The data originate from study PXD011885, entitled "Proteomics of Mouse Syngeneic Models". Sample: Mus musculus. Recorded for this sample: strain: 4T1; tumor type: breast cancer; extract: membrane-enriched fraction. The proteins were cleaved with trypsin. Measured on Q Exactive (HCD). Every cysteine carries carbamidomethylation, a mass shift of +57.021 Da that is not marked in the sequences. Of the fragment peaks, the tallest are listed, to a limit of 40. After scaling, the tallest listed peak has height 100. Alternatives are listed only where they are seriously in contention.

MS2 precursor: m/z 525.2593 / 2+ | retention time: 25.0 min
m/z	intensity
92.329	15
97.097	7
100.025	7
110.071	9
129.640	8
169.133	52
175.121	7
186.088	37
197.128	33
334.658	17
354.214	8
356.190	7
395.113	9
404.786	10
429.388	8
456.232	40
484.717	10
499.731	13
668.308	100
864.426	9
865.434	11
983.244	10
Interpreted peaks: {"y1": 175.121, "y4": 456.232, "y6": 668.308, "y6²⁺": 334.658, "y8": 864.426, "b2": 186.088, "PV-CO internal": 169.133, "PV internal": 197.128, "H immonium": 110.071}
Call: ANPVPDGHSR (90%)
Modifications: none; Elemental formula: C43H68N16O15; Theoretical neutral mass: 1048.5050 Da; Mass error: -0.9 ppm; Share of listed intensity explained: 71%; Bond coverage: 4 of 9; From protein: Endothelin-converting enzyme 1 (Ece1, Q4PZA2); Species: Mus musculus